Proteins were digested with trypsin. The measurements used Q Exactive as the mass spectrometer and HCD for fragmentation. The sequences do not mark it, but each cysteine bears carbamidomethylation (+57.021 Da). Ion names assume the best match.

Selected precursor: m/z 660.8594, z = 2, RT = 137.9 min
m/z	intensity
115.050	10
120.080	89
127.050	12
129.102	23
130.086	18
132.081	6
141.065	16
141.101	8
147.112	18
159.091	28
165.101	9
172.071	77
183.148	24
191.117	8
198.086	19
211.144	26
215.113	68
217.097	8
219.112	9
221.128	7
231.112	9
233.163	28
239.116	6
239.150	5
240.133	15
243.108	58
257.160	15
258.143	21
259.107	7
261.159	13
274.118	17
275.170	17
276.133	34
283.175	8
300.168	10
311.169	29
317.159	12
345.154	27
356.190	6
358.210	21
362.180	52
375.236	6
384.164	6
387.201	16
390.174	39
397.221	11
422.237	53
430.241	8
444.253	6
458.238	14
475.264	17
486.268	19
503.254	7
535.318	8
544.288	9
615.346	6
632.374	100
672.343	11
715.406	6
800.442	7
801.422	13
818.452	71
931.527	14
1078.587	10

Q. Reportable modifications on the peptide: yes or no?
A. No.

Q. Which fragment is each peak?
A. {"y5": 632.374, "immonium F": 120.080, "b3": 172.071, "y6": 818.452, "a4": 215.113, "b4": 243.108, "y3": 422.237, "a5": 362.180, "b5": 390.174, "internal-FQ": 276.133, "immonium W": 159.091, "internal-FI-CO": 233.163, "internal-PI": 211.144, "internal-PI-CO": 183.148, "y1-H2O": 129.102, "internal-PIF": 358.210, "y2-NH3": 258.143, "internal-PIFQ": 486.268, "y1-NH3": 130.086, "y1": 147.112, "y2": 275.170, "a6": 475.264, "y2-H2O": 257.160, "y7": 931.527, "y6-NH3": 801.422, "internal-FI": 261.159, "internal-IWP": 397.221, "b2": 115.050, "internal-IW": 300.168, "internal-AF": 219.112, "internal-FIWP": 544.288, "internal-AF-CO": 191.117, "y4": 535.318, "b6": 503.254, "y5-NH3": 615.346}

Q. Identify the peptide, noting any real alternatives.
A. GGGAFIWPIFQK
Estimated confidence: very high
Other candidates: none found

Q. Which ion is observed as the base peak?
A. The identity of the m/z 632.374 peak is y5: the last 5 residues (PIFQK), charge 1+.